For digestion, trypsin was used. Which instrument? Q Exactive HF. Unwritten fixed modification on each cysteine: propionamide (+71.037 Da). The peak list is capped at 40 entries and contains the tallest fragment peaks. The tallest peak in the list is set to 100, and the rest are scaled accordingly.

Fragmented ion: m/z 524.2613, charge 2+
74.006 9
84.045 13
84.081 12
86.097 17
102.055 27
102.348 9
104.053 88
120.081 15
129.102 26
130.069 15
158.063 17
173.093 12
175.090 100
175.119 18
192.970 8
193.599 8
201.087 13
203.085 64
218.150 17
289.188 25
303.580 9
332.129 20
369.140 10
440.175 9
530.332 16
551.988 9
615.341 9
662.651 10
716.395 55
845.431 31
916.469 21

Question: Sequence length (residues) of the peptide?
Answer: 11 residues in total.

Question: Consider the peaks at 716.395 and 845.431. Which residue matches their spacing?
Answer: The step is 129.036; glutamate (E) has residue mass 129.043 and matches it.

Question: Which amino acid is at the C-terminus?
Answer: K, that is, lysine.

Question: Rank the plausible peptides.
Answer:
* MAEGEAAVAAK (confidence 0.99)

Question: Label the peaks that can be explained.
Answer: E-H2O immonium 84.045, K-NH3 immonium 84.081, E immonium 102.055, M immonium 104.053, y1-H2O 129.102, int. AE-CO 173.093, a2 175.090, int. AE 201.087, b2 203.085, y2 218.150, y3 289.188, b3 332.129, y6 530.332, y8 716.395, y9 845.431, y10 916.469

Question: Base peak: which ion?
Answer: The ion at m/z 175.090 is a2, corresponding to the first 2 residues (MA), charge 1+, minus CO.

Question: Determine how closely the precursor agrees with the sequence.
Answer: The expected m/z is 524.2606, making the error +1.3 ppm.

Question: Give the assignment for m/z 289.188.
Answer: The peak at m/z 289.188 is assigned to y3, which represents the last 3 residues (AAK), charge 1+.

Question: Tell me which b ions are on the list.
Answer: b2 and b3.